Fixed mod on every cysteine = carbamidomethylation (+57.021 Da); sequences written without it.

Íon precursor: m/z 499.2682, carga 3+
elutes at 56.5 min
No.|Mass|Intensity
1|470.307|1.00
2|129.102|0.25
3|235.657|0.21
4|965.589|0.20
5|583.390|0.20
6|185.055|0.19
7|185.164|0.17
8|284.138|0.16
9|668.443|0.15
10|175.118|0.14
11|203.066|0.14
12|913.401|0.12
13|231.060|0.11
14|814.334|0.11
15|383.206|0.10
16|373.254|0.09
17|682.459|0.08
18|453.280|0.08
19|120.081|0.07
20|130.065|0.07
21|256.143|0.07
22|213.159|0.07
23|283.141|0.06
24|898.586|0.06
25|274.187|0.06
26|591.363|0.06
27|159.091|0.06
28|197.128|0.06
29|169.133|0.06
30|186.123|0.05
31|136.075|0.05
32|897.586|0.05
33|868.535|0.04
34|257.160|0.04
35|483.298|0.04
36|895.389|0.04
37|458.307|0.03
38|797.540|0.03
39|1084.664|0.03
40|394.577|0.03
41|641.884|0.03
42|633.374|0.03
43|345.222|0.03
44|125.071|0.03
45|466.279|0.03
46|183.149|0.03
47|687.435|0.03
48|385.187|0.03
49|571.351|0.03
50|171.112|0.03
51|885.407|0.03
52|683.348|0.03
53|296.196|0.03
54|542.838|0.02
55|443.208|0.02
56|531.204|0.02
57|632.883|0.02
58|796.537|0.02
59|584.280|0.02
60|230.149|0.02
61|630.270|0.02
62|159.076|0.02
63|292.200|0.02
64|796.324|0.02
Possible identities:
  DDDGKPWVLPVVR (prob. 0.99)
Modified residues: none | Monoisotopic mass: 1494.7831 Da | Mass error: -0.2 ppm | Matched intensity: 65% | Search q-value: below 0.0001 | Observed mass: 1494.783 Da
Identified fragments: immonium W 159.091, internal-PV-CO 169.133, y1 175.118, internal-GK 186.123, internal-PV 197.128, a2 203.066, b2 231.060, y4 2+ 235.657, internal-PW-CO 256.143, y2-NH3 257.160, y2 274.187, internal-PW 284.138, y5 2+ 292.200, internal-PVV 296.196, y3 373.254, internal-PWV 383.206, y4-NH3 453.280, y4 470.307, y8 2+ 483.298, b5 531.204, y5 583.390, y11 2+ 633.374, y6 682.459, b7-H2O 796.324, b7 814.334, y7 868.535, a8 885.407, b8-H2O 895.389, b8 913.401, y8 965.589
Likely interfering peptide: LVTPWTKPIIIGR (3+, m/z 498.64): b2 213.159, y3 345.222, y4 458.307, y6 668.443, y7 796.537, y8 897.586

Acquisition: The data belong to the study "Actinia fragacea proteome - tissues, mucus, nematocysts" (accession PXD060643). The sample is from Actinia fragacea. Proteome survey of the sea anemone Actinia fragacea, comparing the venomous nematocyst extract with four tissues (acrorhagi, tentacles, mesenteric filaments, column) and mucus secretion. Nematocysts were isolated from pooled tentacles of specimen batches, and tissues and mucus were dissected from three specimens, to catalogue toxins, antimicrobial peptides and other bioactive proteins. The sample: material: nematocysts; extract: SDT buffer protein extract, trypsin digest. The protein sample was treated with trypsin for digestion. Mass spectrometer: Q Exactive HF.